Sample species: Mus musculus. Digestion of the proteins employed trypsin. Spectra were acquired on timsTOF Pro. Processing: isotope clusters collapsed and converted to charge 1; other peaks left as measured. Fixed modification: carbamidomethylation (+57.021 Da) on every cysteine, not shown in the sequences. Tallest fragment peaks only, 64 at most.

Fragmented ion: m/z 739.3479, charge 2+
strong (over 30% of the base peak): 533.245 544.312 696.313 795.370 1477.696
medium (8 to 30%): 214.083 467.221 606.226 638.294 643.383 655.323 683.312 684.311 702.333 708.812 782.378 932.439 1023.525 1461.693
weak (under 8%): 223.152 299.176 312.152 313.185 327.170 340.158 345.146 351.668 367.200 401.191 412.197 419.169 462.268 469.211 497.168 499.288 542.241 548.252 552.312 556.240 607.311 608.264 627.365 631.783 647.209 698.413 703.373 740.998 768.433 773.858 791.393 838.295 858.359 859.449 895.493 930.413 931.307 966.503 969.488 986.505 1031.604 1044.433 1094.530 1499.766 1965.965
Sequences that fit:
1. [Gln->pyro-Glu]-QTLGYHVYPTCR - 0.90
Theoretical neutral mass: 1476.6820 Da; Share of listed intensity explained: 25%; Cleavages seen: 5 of 11; Protein's organism: Mus musculus; Neutral mass: 1476.681 Da; Order not shown by the fragments: Q1-G4, P9-R12
Annotation: 696.313 (y_5) | 533.245 (y_4) | 795.370 (y_6) | 782.378 (b_7) | 683.312 (b_6) | 932.439 (y_7) | 419.169 (y_3-NH3) | 548.252 (y_8++)